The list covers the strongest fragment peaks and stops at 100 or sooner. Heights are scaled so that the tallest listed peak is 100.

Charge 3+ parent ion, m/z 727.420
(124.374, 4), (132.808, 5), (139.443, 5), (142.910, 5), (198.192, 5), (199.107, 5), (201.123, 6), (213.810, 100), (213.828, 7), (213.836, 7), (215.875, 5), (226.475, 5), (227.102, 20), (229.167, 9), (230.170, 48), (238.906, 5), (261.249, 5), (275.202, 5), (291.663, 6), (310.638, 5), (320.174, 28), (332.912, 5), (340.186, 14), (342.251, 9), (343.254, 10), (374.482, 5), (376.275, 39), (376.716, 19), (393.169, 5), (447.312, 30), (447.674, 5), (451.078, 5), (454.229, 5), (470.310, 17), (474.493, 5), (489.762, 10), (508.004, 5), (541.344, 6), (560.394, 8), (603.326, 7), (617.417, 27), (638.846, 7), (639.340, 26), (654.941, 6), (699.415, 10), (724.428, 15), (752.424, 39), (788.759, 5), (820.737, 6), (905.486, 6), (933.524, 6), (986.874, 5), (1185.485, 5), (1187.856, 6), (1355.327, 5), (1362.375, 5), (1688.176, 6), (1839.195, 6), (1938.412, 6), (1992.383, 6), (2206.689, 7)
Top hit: [TMT6plex]-TNHGLPELNASSIGLAK[TMT6plex] (99%)
Modifications: a TMT 6/10/11-plex tag on the N-terminus and a TMT 6/10/11-plex tag on K17
Chemical formula: C90[13C]8H164N24[15N]2O29
Calculated monoisotopic mass: 2179.2367 Da
Matched intensity: 46%
Backbone bonds with an ion: 10 of 16
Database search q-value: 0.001
Observed mass: 2179.238 Da
Peak annotations: 376.275 y1; 447.312 y2; 560.394 y3; 617.417 y4; 291.663 b3^2; 639.340 b4; 320.174 b4^2; 752.424 b5; 376.716 b5^2; 489.762 b7^2; 603.326 b9^2; 638.846 b10^2; 724.428 a5; 340.186 internal LPE; 454.229 internal PELN; 230.170 tag ion

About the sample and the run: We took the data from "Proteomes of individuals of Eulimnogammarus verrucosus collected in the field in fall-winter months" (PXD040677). The sample: organism: Eulimnogammarus verrucosus; material: whole body; setting: lake littoral, field collected. Peptides were generated by digestion with trypsin. Instrument used: Q Exactive HF. Fragments with a clear isotope pattern were recalculated as singly charged ions.